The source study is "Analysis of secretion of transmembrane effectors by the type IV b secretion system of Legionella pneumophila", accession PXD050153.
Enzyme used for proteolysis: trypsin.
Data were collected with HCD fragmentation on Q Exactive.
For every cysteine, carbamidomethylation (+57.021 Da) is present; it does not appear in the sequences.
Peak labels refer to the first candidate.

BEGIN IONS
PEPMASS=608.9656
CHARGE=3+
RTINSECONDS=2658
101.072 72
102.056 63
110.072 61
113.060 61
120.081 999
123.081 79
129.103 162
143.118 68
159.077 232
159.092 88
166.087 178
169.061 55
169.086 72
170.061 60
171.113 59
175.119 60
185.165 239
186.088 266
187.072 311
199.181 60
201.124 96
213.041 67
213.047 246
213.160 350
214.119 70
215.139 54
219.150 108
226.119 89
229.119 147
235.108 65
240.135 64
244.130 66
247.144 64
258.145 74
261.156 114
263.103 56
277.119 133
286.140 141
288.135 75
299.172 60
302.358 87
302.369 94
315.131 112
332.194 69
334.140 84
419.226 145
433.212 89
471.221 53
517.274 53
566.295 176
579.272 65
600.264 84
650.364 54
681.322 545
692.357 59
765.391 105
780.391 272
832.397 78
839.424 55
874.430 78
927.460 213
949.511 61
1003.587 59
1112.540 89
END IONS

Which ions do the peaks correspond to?
261.156 [y2 +NK], 332.194 [y3 +A], 419.226 [y4 +S], 566.295 [y5 +F], 681.322 [y6 +D], 780.391 [y7 +V], 927.460 [y8 +F], 1112.540 [y10 +GQ], 187.072 [b2 +DA], 286.140 [b3 +V], 471.221 [b5 +NA], 600.264 [b6 +E], 129.103 [y1-H2O], 244.130 [y2-NH3], 169.061 [b2-H2O], 159.077 [a2], 258.145 [a3], 143.118 [internal AV-CO], 171.113 [internal AV], 186.088 [internal NA], 214.119 [internal VN], 219.150 [internal FV-CO], 235.108 [internal FS], 247.144 [internal FV], 263.103 [internal DF], 299.172 [internal LGQ], 315.131 [internal NAE], 101.072 [immonium Q], 102.056 [immonium E], 120.081 [immonium F]

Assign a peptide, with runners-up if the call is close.
DAVNAELGQFVDFSANK [99%]

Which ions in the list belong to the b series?
b2, b3, b5 and b6.

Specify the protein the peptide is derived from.
Lpg1974 family pore-forming outer membrane protein (O6C86_12455, A0AAP3HF95), residues 126 to 142 (other genes whose proteins hold it: 13).

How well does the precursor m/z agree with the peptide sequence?
That is an error of +3.3 ppm, since the calculated m/z is 608.9636.